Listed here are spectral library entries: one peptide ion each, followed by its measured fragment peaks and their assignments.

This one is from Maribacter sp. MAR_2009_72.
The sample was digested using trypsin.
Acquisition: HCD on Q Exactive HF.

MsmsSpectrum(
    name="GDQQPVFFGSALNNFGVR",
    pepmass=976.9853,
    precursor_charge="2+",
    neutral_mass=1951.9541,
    ms2={136.0756: 6, 146.0925: 4, 169.1337: (13, "int(PV-CO)"), 169.4147: 5, 173.0557: (13, "b2"), 175.1189: (9, "y1"), 190.0816: 5, 197.1283: (15, "int(PV)"), 212.1033: 13, 228.1345: (3, "int(LN)"), 239.1143: 8, 240.0977: 11, 244.0932: (3, "int(DQ)"), 257.1246: (15, "int(QQ)"), 272.1243: 3, 280.1663: 3, 283.1048: (7, "b3-H2O"), 300.1297: 4, 301.1144: (21, "b3"), 304.0908: 3, 318.1411: 15, 325.1871: 22, 331.2089: (8, "y3"), 337.1133: 3, 344.1974: (9, "int(PVF)"), 348.1888: 3, 394.1364: 7, 410.2775: 7, 411.1602: (4, "b4-H2O"), 412.1479: (3, "b4-NH3"), 429.1727: (13, "b4"), 438.2706: 11, 463.2707: 4, 478.2815: (5, "y4"), 509.3070: 3, 516.2472: 3, 526.2238: (3, "b5"), 592.3277: 5, 625.2947: (6, "b6"), 661.3336: 4, 706.3681: (11, "y6"), 707.3607: 3, 762.8990: (7, "y14 2+"), 772.3652: (4, "b7"), 817.9268: (8, "y15-H2O 2+"), 819.4485: (10, "y7"), 890.4847: (11, "y8"), 919.4419: 4, 959.4741: 3, 1016.5552: 5, 1017.5203: (4, "y10-NH3"), 1034.5365: (70, "y10"), 1101.5250: 3, 1153.5603: 4, 1164.5791: (3, "y11-NH3"), 1181.6062: (58, "y11"), 1198.5752: 16, 1299.7222: 3, 1328.6760: (57, "y12"), 1336.6410: 3, 1427.7433: (8, "y13"), 1507.7739: (5, "y14-NH3"), 1524.7980: (100, "y14"), 1635.8027: 4}
)
Probability correct: 99%

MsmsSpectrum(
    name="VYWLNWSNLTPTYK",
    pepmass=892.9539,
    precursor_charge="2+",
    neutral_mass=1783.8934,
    ms2={129.1024: (17, "y1-H2O"), 130.0652: 6, 130.0866: (6, "y1-NH3"), 132.0809: 7, 136.0757: (41, "Imm-Y"), 147.1129: (11, "y1"), 159.0918: (100, "Imm-W"), 175.1191: 5, 181.0974: (5, "int(TP-H2O)"), 183.1493: 10, 199.1083: (5, "int(TP)"), 200.1397: (6, "int(LN-CO)"), 211.1440: 7, 228.1346: (8, "int(LN)"), 233.1282: 5, 235.1441: (30, "a2"), 255.1498: 9, 261.1234: 5, 263.1393: (26, "b2"), 272.1759: (22, "int(WL-CO)"), 300.1718: (12, "int(WL)"), 301.1286: (5, "int(NW)"), 310.1769: (18, "y2"), 344.1605: 5, 350.1493: (14, "int(YW)"), 351.2033: 5, 357.2493: 9, 404.1968: 11, 411.2240: (7, "y3"), 414.2131: (10, "int(WLN)"), 421.2098: 5, 449.2186: (31, "b3"), 458.2962: 5, 463.2297: 6, 490.2665: (14, "y4-H2O"), 508.2770: (98, "y4"), 562.3063: (5, "b4"), 591.3152: (6, "y5-H2O"), 609.3240: (24, "y5"), 631.3320: 7, 659.3182: (7, "b5-NH3"), 722.4135: (6, "y6"), 732.3877: 10, 777.4541: 7, 786.4603: 9, 805.4971: 5, 831.4609: 7, 836.4539: (14, "y7"), 920.5092: 7, 923.4836: (40, "y8"), 994.5168: 5, 1019.5717: 13, 1090.6139: 26, 1091.5718: 32, 1109.5626: (25, "y9"), 1203.7019: 10, 1206.5857: (7, "y10-NH3"), 1223.6063: (40, "y10"), 1304.7461: 6, 1319.6829: 5, 1336.6837: (19, "y11"), 1361.7704: 18, 1474.8213: 5, 1522.7721: (7, "y12")}
)
Probability correct: 99%

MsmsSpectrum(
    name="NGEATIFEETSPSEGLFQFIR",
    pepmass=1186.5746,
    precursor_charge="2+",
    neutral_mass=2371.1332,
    ms2={172.0718: (10, "b2"), 175.1190: (14, "y1"), 199.1796: 5, 227.1758: 11, 258.1090: (5, "int(GEA)"), 268.1653: 5, 277.1190: (4, "int(FE)"), 284.0878: (4, "b3-NH3"), 288.2037: (6, "y2"), 301.1144: (22, "b3"), 326.2444: 8, 341.1452: 4, 355.1231: (6, "b4-NH3"), 367.1231: 5, 369.1764: 5, 372.1507: (11, "b4"), 420.1497: 6, 435.2725: (13, "y3"), 437.1748: 4, 438.1616: 22, 440.2141: 5, 455.1878: (28, "b5-H2O"), 456.1760: (12, "b5-NH3"), 473.1956: (12, "b5"), 497.2390: 4, 523.2495: 8, 540.2811: 5, 541.2736: 4, 551.2463: 19, 563.3340: (9, "y4"), 568.2735: (22, "b6-H2O"), 569.2634: (11, "b6-NH3"), 586.2889: (4, "b6"), 698.3021: 4, 710.3990: (12, "y5"), 715.3427: (5, "b7-H2O"), 716.3361: 5, 737.3585: 4, 844.3777: (4, "b8-H2O"), 880.5045: (24, "y7"), 949.5146: 4, 1009.5438: (5, "y8"), 1096.5565: 8, 1119.6245: 5, 1153.5420: 5, 1176.6135: (5, "y10-NH3"), 1193.6328: (100, "y10"), 1280.6666: (50, "y11"), 1381.7081: (52, "y12"), 1492.7435: (7, "y13-H2O"), 1510.7576: (39, "y13"), 1544.7161: 5, 1604.8031: 5, 1621.7838: (8, "y14-H2O"), 1639.7971: (42, "y14"), 1675.8024: 5, 1762.8610: 6, 1768.8392: (6, "y15-H2O"), 1786.8732: (85, "y15"), 1788.8424: 28, 1899.9656: (17, "y16"), 1934.8556: 5, 1935.8271: 4, 2001.0083: (9, "y17")}
)
Probability correct: 99%

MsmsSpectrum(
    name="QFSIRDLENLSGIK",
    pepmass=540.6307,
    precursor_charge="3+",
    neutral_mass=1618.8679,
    ms2={119.0492: 7, 120.0810: (70, "Imm-F"), 129.1023: (60, "y1-H2O"), 130.0863: (27, "y1-NH3"), 136.0758: 100, 140.0705: 5, 143.1180: 9, 147.1129: (40, "y1"), 157.1337: 9, 159.0919: 8, 173.1281: (24, "int(SI-CO)"), 175.1194: 10, 185.0919: 5, 197.1291: 6, 200.1400: (14, "int(NL-CO)"), 201.1230: (12, "int(SI)"), 203.1022: 16, 204.1348: 7, 207.1124: 6, 215.1389: (22, "int(LE-CO)"), 223.1079: 8, 226.1190: 5, 228.1346: (6, "int(NL)"), 229.1186: (5, "int(DL)"), 230.1283: 7, 231.1173: 18, 243.1344: (9, "int(LE)"), 248.1390: (6, "a2"), 249.1614: 11, 251.1019: 5, 260.1982: (10, "y2"), 274.1867: 6, 288.2038: 6, 317.2173: (8, "y3"), 365.1872: (6, "b6-H2O 2+"), 404.2496: (17, "y4"), 414.2735: 14, 517.3319: (10, "y5"), 525.7947: 5, 534.6261: (43, "prec-H2O 3+"), 534.7887: 6, 543.2708: (13, "b9-H2O 2+"), 545.7808: 5, 572.8159: (7, "y10 2+"), 591.3328: 7, 600.3123: (5, "b10-NH3 2+"), 631.3797: (14, "y6"), 634.3237: 6, 634.8247: 6, 639.4182: 20, 662.8362: 9, 663.8591: 7, 671.8411: (8, "b12-H2O 2+"), 672.8745: (35, "y12 2+"), 714.3745: 5, 729.3892: 5, 730.3489: (22, "b6-NH3"), 743.3948: (5, "y7-NH3"), 746.4124: (8, "y13 2+"), 760.4149: (8, "y7"), 843.4342: (8, "b7-NH3"), 972.4817: (7, "b8-NH3"), 1085.5536: (7, "b9-H2O"), 1086.5220: (6, "b9-NH3")}
)
Probability correct: 99%

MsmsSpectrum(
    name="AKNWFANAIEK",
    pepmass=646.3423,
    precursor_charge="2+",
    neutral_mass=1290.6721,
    ms2={102.0551: (6, "Imm-E"), 110.0713: 7, 120.0807: (14, "Imm-F"), 129.1022: (100, "y1-H2O"), 130.0647: 4, 130.0860: (9, "y1-NH3"), 136.0755: 19, 147.1125: (18, "y1"), 155.1173: 3, 159.0913: (13, "Imm-W"), 175.1189: 12, 183.1138: (6, "b2-NH3"), 185.0933: 3, 186.0870: 3, 187.1441: 16, 200.1391: (24, "b2"), 207.1124: 3, 208.1082: 3, 215.1391: 7, 224.1035: 4, 240.1343: 7, 254.1119: 3, 258.1447: (8, "y2-H2O"), 271.1419: 5, 273.1330: 3, 276.1557: (6, "y2"), 301.1304: 8, 314.1821: (7, "b3"), 333.1888: 7, 369.1759: 9, 389.2384: (4, "y3"), 444.3093: 4, 448.2000: (3, "int(NWF)"), 460.2752: (4, "y4"), 461.2742: 6, 472.2617: 6, 478.2312: 3, 495.2764: 6, 517.3047: 4, 529.7819: 7, 574.3198: (5, "y5"), 602.3074: (3, "y10-NH3 2+"), 610.8264: (3, "y10 2+"), 616.3101: 4, 628.3516: 13, 629.3350: 4, 631.3807: 4, 677.3588: 6, 704.3229: 4, 714.4180: 4, 778.4110: 4, 788.4239: 3, 791.4441: 4, 792.4247: (23, "y7"), 892.4998: 4, 903.4504: (4, "b8"), 978.5050: (17, "y8"), 989.5444: 12, 990.5634: 4, 1018.4844: 4, 1075.5461: 4, 1076.5702: 8, 1092.5436: (25, "y9"), 1105.5134: 4}
)
Probability correct: 99%